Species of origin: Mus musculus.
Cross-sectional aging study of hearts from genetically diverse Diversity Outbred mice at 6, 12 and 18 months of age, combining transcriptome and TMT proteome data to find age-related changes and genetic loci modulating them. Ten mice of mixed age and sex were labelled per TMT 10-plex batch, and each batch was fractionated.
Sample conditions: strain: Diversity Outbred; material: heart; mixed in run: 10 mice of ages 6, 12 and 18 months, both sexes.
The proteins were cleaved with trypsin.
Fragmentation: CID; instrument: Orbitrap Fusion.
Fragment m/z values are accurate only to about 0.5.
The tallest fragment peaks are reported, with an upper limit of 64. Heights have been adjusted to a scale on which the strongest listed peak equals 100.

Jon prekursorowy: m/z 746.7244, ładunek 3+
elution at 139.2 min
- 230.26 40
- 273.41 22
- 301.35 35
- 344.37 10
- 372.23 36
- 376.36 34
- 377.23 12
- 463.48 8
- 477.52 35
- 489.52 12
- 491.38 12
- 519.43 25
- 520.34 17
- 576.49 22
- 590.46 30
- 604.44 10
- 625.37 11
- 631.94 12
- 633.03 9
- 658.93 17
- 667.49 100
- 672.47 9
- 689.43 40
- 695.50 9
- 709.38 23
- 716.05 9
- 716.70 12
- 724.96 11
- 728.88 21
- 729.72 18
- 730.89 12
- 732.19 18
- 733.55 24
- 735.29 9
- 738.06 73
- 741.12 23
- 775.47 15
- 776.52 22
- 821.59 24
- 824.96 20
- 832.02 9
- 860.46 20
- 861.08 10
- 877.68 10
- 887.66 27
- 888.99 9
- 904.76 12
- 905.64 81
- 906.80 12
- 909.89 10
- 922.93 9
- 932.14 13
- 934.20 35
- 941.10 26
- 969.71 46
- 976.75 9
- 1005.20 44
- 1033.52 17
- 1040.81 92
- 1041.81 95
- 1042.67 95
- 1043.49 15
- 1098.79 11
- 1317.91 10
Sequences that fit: unassigned
Measured neutral mass: 2237.151 Da